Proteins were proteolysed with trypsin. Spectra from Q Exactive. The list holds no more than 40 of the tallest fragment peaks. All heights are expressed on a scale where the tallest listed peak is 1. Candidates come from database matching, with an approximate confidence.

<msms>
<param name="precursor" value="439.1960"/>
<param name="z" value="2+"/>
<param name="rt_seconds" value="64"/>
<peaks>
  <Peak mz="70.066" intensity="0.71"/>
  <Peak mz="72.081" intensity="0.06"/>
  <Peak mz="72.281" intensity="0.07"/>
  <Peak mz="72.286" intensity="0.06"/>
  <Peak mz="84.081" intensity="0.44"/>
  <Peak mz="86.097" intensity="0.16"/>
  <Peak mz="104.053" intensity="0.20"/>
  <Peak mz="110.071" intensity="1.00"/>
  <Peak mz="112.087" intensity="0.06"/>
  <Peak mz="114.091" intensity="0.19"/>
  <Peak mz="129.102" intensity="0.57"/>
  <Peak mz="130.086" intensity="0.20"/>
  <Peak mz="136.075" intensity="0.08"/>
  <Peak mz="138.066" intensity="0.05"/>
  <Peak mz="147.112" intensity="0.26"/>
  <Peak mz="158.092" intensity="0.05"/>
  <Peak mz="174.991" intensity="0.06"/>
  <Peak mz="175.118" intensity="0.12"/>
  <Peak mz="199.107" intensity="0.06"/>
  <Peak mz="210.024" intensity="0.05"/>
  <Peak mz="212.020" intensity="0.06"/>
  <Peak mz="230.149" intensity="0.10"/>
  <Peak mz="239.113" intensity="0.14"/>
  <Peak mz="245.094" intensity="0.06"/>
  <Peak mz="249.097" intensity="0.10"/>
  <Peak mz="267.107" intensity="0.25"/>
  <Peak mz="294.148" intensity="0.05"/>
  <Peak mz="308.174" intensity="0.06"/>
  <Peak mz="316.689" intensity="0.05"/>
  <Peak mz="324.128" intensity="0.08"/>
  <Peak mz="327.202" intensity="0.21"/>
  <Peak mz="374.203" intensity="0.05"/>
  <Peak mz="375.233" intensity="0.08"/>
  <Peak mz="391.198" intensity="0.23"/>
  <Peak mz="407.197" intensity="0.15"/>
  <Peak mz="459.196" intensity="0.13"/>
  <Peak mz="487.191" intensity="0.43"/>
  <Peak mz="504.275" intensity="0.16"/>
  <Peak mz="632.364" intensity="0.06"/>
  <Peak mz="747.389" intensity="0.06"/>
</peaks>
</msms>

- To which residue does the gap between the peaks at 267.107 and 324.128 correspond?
  The peaks are 57.021 apart, matching glycine (G) with residue mass 57.021.

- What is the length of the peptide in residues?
  Residue count: 7.

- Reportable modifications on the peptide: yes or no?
  The answer is yes: oxidation on M6.

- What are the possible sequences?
    HEGYPM(ox)K	0.99

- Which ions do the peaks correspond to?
  147.112 y1, 294.148 y2, 391.198 y3, 267.107 b2, 324.128 b3, 487.191 b4, 129.102 y1-H2O, 130.086 y1-NH3, 230.149 y2-CH4SO, 327.202 y3-CH4SO, 249.097 b2-H2O, 239.113 a2, 459.196 a4, 407.197 prec-CH4SO++, 245.094 int(PM(ox)), 70.066 P immonium, 84.081 K-NH3 immonium, 104.053 M immonium, 110.071 H immonium, 136.075 Y immonium

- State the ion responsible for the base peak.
  The peak at m/z 110.071 comes from H immonium, that is, the immonium ion of histidine.